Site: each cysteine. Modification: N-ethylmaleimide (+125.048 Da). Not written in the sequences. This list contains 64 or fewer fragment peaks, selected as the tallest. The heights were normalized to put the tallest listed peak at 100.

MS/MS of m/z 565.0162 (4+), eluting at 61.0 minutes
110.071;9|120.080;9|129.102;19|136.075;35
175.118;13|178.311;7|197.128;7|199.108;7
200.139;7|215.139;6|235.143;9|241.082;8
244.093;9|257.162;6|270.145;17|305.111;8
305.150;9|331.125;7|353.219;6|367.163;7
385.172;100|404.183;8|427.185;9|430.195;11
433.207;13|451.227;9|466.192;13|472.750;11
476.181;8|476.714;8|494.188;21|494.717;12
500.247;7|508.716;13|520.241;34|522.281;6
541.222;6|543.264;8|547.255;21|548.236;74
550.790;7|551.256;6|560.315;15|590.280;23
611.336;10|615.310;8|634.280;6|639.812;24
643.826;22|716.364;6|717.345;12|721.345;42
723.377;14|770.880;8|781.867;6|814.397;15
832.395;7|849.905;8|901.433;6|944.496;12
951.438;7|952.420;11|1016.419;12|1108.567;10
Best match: ESVNEASVYVNIGHCHFAR
Conf.: 99%
Modified residues: only the fixed ones
Chemical formula: C98H145N29O31S
Monoisotopic mass: 2256.0382 Da
Precursor error: -1.1 ppm
Explained intensity: 26%
Order not fixed by the main ion series: E1-N4, N11-I12, G13-A18
Assignments: 110.071 is imm(H); 120.080 is imm(F); 136.075 is imm(Y); 175.118 is y1; 430.195 is b4; 476.714 is y7^2+; 541.222 is b5-H2O; 543.264 is y13^3+; 590.280 is y9^2+; 639.812 is y10^2+; 721.345 is y11^2+; 770.880 is y12^2+; 814.397 is y13^2+; 849.905 is y14^2+; 952.420 is y7

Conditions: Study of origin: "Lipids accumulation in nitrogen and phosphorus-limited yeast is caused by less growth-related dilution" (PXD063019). Species in the dataset: Yarrowia lipolytica and Rhodotorula toruloides. The sample: strain: IFO0880; material: cells; method: label-free data-dependent acquisition, Orbitrap Fusion Lumos. Digestion of the proteins employed trypsin. The fragments were produced by HCD.